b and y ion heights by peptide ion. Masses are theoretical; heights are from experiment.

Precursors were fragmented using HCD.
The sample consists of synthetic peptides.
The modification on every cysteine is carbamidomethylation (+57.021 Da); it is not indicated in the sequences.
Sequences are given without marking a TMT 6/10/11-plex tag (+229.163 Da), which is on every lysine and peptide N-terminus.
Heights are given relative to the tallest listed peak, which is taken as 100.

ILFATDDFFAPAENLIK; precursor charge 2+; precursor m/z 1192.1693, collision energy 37
343.254   100% b1
456.338   92% b2
1013.619   88% y7
376.276   84% y1
1005.545   78% b7
603.407   67% b3
1152.614   43% b8
674.444   42% b4
1299.682   38% b9
1370.719   37% b10
489.360   36% y2
890.518   33% b6
716.487   27% y4
1084.656   27% y8
602.444   22% y3
775.492   14% b5
845.529   13% y5
1378.793   13% y10
1231.725   11% y9
1493.820   8% y11
916.567   5% y6
1709.895   5% y13
1780.932   4% y14
1781.895   4% b14
1608.847   3% y12
1928.000   3% y15
1667.852   2% b13
1538.809   1% b12
1894.979   1% b15

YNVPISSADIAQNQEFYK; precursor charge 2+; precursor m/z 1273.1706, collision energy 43
507.276   100% b2
393.234   41% b1
606.345   35% b3
376.276   22% y1
539.339   16% y2
686.407   11% y3
1176.610   7% b9
816.482   6% b5
815.450   5% y4
703.398   3% b4
943.509   3% y5
1057.552   3% y6
903.514   2% b6
1256.647   2% y8
1185.610   1% y7

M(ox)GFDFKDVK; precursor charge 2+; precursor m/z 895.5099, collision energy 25
475.344   100% y2
1315.676   62% b7
1094.697   52% y5
547.852   42% y5++
696.322   38% b4
658.341   30% b7++
376.276   20% y1
1413.814   12% y8
707.411   10% y8++
707.876   10% b8++
590.371   7% y3
377.206   6% b1
1209.724   6% y6
581.295   3% b3
605.366   3% y6++
947.629   3% y4
1200.649   3% b6

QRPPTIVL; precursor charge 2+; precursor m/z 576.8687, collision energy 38
461.787   100% b6++
511.321   89% b7++
405.245   63% b5++
231.170   39% y2
639.408   23% y6
514.330   21% b2
358.229   14% b1
132.102   13% y1
922.567   13% b6
809.483   8% b5
354.721   5% b4++
795.509   5% y7
1021.636   3% b7
542.355   2% y5

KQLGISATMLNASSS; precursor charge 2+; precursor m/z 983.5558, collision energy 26
808.484   100% b11++
844.003   88% b12++
751.462   77% b10++
694.920   61% b9++
629.400   49% b8++
887.518   39% b13++
931.034   25% b14++
998.676   15% b5
1257.793   13% b8
578.876   12% b7++
1156.745   11% b7
1388.834   11% b9
587.428   9% b1
828.571   8% b3
1501.918   8% b10
465.194   7% y5
885.592   7% b4
1085.708   7% b6
578.278   6% y6
715.487   5% b2
193.082   3% y2
280.114   3% y3

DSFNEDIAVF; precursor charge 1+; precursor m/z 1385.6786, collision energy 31
937.410   100% b6
1121.531   40% b8
1050.494   31% b7
1220.600   14% b9
822.383   13% b5
693.345   11% y6
345.197   9% b1
432.229   7% b2
579.298   7% b3

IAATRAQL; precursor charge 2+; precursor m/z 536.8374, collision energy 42
485.328   100% b3
343.254   80% b1
414.291   74% b2
371.742   65% b5++
730.421   62% y7
586.376   38% b4
132.102   16% y1
471.290   16% b7++
659.383   14% y6
407.261   12% b6++
260.160   11% y2
588.346   11% y5
487.299   7% y4
331.198   6% y3
813.514   3% b6

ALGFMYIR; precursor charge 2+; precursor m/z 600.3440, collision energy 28
175.119   100% y1
749.422   69% b5
912.485   65% b6
1025.569   42% b7
301.207   38% b1
899.481   33% y7
414.291   30% b2
786.397   28% y6
618.381   27% b4
471.313   12% b3
582.307   8% y4
288.203   5% y2

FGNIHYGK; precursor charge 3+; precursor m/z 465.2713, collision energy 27
596.361   100% y3
399.727   86% b5++
433.297   81% y2
661.387   75% b4
367.213   37% y4++
548.303   29% b3
481.258   19% b6++
376.276   7% y1
733.419   5% y4
798.446   4% b5
298.684   3% y3++
509.769   3% b7++
423.755   2% y5++

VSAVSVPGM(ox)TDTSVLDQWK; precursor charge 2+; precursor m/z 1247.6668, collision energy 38
673.408   100% b5
586.376   48% b4
487.308   46% b3
690.414   36% y3
376.276   29% y1
772.477   27% b6
416.271   24% b2
329.239   22% b1
562.355   20% y2
918.525   16% y5
805.441   14% y4
1104.625   9% y7
1205.673   9% y8
1320.700   9% y9
1017.593   6% y6
1421.747   3% y10
926.551   2% b8
1722.857   2% y13

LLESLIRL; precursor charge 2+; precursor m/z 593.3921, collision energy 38
785.497   100% b5
527.845   92% b7++
672.413   91% b4
343.254   84% b1
843.530   82% y7
585.381   54% b3
601.403   49% y5
730.446   38% y6
898.581   36% b6
132.102   27% y1
456.338   25% b2
288.203   19% y2